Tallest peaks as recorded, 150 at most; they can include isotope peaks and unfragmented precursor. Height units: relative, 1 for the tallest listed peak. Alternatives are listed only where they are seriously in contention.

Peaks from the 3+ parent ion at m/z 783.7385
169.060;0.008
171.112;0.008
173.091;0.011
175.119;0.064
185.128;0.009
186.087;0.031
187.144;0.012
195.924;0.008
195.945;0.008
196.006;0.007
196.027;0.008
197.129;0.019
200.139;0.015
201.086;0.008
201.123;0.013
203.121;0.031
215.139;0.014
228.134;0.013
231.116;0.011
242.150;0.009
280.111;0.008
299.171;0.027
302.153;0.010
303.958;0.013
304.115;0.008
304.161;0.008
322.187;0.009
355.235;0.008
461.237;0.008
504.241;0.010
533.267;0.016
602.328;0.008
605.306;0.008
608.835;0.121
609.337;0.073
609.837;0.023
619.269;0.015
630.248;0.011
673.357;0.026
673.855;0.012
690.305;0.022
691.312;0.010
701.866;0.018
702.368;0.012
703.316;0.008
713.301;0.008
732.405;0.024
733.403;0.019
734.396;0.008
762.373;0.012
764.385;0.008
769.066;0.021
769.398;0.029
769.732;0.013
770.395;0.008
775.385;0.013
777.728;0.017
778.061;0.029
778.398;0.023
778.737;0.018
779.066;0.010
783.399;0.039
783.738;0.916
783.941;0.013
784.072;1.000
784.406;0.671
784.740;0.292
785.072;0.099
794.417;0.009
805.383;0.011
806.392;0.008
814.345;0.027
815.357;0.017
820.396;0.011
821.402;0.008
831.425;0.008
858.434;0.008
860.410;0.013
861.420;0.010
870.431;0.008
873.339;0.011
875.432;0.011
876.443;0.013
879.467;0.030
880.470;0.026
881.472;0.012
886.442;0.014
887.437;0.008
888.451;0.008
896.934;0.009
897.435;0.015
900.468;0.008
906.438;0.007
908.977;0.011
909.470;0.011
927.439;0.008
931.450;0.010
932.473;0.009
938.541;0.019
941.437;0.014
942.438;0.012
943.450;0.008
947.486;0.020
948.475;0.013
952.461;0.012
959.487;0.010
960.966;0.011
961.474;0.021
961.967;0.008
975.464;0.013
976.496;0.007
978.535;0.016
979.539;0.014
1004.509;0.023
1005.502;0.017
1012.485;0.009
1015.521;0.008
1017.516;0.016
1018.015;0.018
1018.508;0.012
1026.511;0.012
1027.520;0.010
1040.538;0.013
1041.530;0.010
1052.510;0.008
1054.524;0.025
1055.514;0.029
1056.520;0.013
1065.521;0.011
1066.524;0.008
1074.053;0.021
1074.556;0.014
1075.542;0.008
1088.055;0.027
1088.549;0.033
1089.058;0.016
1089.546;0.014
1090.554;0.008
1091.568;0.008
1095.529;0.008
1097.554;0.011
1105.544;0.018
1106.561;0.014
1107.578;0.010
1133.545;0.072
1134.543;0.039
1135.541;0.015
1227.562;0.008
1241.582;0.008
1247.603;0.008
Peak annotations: y1 at 175.119 | y2 at 304.161 | y4 at 533.267 | y6 at 775.385 | y7 at 876.443 | y8 at 947.486 | y10^2 at 608.835 | y11^2 at 673.357 | y13^2 at 794.417 | b2 at 186.087 | b3 at 299.171 | b7 at 762.373 | b9 at 1004.509 | b10 at 1133.545 | b12^2 at 701.866 | b16^2 at 908.977 | b19^2 at 1088.055 | y15-NH3^2 at 896.934 | y16-NH3^2 at 960.966 | y17-NH3^2 at 1017.516 | y18-NH3^2 at 1074.053 | b2-NH3 at 169.060 | b8-NH3 at 858.434 | b16-NH3^2 at 900.468 | a10 at 1105.544 | prec-H2O^3 at 777.728 | prec-NH3^3 at 778.061 | prec^3 at 783.738 | internal AT at 173.091 | internal TL-CO at 187.144 | internal TL-H2O at 197.129 | internal NL-CO at 200.139 | internal TL at 215.139 | internal NL at 228.134 | internal LQ at 242.150 | internal LLQ at 355.235 | y10^2 isotope at 609.337 | y10^2 2nd isotope at 609.837 | y11^2 isotope at 673.855 | b12^2 isotope at 702.368 | prec-NH3^3 isotope at 778.398 | prec-NH3^3 2nd isotope at 778.737 | prec-NH3^3 3rd isotope at 779.066 | prec^3 isotope at 784.072 | prec^3 2nd isotope at 784.406 | prec^3 3rd isotope at 784.740 | y15-NH3^2 isotope at 897.435 | y16-NH3^2 isotope at 961.474 | y16-NH3^2 2nd isotope at 961.967 | y17-NH3^2 isotope at 1018.015 | y17-NH3^2 2nd isotope at 1018.508 | y18-NH3^2 isotope at 1074.556 | b19^2 isotope at 1088.549 | b19^2 2nd isotope at 1089.058 | b10 isotope at 1134.543 | b10 2nd isotope at 1135.541
Possible sequences:
#1 ANLLQAEIEELRATLEQTER + a sodium ion in place of a proton (+21.982 Da) (site open) 90%
Observed mass: 2348.194 Da

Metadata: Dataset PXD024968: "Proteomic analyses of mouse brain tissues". Sample: Mus musculus. The enzyme used for digestion was trypsin. Which instrument and fragmentation? Q Exactive HF and HCD.